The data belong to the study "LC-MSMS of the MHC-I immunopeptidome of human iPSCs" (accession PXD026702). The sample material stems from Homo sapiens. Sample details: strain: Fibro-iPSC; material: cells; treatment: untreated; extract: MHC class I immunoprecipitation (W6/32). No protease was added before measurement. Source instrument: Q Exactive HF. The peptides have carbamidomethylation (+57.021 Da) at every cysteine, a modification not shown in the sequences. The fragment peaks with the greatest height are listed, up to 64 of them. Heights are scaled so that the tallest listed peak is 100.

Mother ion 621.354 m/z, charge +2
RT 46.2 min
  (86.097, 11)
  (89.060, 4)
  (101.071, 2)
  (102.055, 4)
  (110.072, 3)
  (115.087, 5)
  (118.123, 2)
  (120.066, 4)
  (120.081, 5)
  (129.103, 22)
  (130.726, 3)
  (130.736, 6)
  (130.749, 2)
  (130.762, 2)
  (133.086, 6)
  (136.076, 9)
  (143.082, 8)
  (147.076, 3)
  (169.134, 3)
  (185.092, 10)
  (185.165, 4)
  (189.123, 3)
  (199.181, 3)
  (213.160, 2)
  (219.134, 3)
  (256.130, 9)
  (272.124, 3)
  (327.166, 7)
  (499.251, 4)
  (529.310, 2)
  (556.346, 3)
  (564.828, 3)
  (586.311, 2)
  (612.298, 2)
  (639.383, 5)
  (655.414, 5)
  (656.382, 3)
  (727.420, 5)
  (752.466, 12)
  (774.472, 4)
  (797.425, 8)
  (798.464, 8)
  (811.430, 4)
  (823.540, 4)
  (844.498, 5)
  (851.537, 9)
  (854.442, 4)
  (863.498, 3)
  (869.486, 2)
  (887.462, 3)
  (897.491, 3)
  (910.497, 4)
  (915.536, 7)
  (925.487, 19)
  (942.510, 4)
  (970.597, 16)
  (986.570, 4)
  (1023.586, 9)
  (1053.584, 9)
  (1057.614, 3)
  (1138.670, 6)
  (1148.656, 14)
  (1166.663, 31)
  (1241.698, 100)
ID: (ac)-AAAAASRGVGAKLG (prob. 99%)
Modifications: acetylation on the N-terminus
Formula: C52H92N18O17
Calculated mass: 1240.6888 Da
Intensity explained: 54%
Backbone bonds with an ion: 10 of 13
Source protein: NADH dehydrogenase [ubiquinone] 1 alpha subcomplex subunit 2 (NDUFA2, O43678)
Residues: 2-15
Protein's organism: Homo sapiens
Observed mass: 1240.693 Da
Stretches of unproven order: S6-V9
Assignments: y2 = 189.12 | y9 = 844.50 | y10 = 915.54 | y11 = 986.57 | y12 = 1057.61 | y12^2 = 529.31 | y13^2 = 564.83 | b2 = 185.09 | b3 = 256.13 | b4 = 327.17 | b9 = 797.43 | b10 = 854.44 | b11 = 925.49 | b12 = 1053.58 | b13 = 1166.66 | b13-H2O = 1148.66 | a11 = 897.49 | a13 = 1138.67 | p = 1241.70 | imm L/I = 86.10